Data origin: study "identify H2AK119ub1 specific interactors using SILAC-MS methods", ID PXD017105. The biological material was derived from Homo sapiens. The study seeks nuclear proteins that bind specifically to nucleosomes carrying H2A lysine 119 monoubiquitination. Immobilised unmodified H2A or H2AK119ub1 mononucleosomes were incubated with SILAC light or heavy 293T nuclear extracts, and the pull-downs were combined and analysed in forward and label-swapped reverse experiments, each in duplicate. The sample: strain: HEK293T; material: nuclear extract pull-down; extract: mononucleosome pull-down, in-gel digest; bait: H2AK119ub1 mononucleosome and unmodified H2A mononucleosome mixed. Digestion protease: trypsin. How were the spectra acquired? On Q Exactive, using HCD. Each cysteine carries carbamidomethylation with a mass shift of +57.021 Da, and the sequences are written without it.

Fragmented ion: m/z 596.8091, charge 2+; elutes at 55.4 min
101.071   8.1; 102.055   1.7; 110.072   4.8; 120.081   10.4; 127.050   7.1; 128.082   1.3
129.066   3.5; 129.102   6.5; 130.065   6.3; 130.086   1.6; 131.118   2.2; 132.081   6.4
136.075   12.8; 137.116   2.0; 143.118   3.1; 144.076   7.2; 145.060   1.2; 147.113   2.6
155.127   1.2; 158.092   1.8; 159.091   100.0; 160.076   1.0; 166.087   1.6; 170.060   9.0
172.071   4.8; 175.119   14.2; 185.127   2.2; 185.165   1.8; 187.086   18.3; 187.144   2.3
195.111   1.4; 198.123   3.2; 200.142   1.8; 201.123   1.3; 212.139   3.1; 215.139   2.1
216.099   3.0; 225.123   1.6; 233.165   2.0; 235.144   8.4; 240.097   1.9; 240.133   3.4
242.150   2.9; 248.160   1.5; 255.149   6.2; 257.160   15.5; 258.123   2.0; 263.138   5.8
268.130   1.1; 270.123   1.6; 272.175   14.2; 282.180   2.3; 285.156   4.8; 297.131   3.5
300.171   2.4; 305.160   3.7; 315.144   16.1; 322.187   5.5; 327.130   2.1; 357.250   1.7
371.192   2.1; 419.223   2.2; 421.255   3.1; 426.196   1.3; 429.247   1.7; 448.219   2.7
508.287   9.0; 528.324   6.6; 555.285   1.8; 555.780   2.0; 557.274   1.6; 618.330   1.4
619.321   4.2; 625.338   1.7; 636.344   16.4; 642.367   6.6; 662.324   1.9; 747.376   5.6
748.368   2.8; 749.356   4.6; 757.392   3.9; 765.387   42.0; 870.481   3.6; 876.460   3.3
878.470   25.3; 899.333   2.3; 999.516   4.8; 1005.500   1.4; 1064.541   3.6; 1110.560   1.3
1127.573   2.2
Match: GAWIEQSVFR - 99%
PTMs: none | Elemental formula: C55H81N15O15 | Monoisotopic mass: 1191.6037 Da | Intensity explained: 56% | Protein: Tigger transposable element-derived protein 2 (TIGD2, Q4W5G0) | Protein's organism: Homo sapiens | Measured neutral mass: 1191.604 Da | Order taken from the database: G1-A2
Annotation:
  175.12 y1+
  322.19 y2+
  421.26 y3+
  508.29 y4+
  636.34 y5+
  765.39 y6+
  878.47 y7+
  1064.54 y8+
  129.07 b2+
  315.14 b3+
  557.27 b5+
  158.09 y1-NH3+
  305.16 y2-NH3+
  618.33 y5-H2O+
  619.32 y5-NH3+
  747.38 y6-H2O+
  748.37 y6-NH3+
  297.13 b3-H2O+
  101.07 a2+
  216.10 internal QS
  258.12 internal AW
  272.18 internal WI-CO
  300.17 internal WI
  371.19 internal IEQ
  102.06 immonium E
  120.08 immonium F
  159.09 immonium W